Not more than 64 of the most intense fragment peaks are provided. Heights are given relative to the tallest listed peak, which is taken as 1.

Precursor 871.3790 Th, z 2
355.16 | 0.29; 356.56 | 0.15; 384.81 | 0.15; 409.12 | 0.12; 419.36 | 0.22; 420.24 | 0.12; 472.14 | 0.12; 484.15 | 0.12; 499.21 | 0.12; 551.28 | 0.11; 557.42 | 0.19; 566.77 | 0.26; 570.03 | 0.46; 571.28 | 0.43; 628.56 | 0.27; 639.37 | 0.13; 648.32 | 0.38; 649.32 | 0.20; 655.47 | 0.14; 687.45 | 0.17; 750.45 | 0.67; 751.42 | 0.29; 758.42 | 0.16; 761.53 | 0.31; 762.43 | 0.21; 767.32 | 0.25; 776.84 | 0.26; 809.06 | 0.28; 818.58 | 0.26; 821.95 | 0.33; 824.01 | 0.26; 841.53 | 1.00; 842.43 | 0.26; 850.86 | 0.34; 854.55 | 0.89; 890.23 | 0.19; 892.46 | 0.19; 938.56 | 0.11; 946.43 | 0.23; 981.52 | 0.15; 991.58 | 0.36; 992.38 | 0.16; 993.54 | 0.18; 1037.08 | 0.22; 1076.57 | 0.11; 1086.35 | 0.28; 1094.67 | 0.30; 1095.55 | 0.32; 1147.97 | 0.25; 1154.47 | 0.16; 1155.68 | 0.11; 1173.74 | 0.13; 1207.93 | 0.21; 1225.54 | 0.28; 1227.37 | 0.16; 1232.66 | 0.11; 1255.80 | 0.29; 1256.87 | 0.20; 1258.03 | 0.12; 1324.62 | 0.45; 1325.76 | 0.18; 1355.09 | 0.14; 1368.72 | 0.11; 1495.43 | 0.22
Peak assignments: {"419.36": "y3 +PM(ox)R", "648.32": "y5 +ND", "761.53": "y6 +L", "991.58": "y8 +TE", "1154.47": "y9 +Y", "1225.54": "y10 +A", "750.45": "y12^2 +C(cam)N", "981.52": "b8", "1094.67": "b9 +L", "499.21": "b4-H2O", "1076.57": "b9-H2O", "649.32": "y5 M+1"}
Leading candidate: EIC(cam)NAYTELNDPM(ox)R
Certainty: 98%
Modified residues: carbamidomethylation on C3 and oxidation on M13 | Molecular formula: C71H112N20O27S2 | Theoretical neutral mass: 1740.7447 Da | Error: -0.7 ppm | Backbone bonds with an ion: 7 of 13 | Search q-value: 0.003 | Species: Homo sapiens | Observed mass: 1740.743 Da

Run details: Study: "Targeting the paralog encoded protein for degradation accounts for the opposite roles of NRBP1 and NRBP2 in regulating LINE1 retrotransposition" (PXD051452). The sample material stems from Homo sapiens. The sample: strain: MCF-7; material: cells; extract: immunoprecipitate, in-gel trypsin digest. The protease used was trypsin. Expect fragment mass errors of up to 0.5 m/z.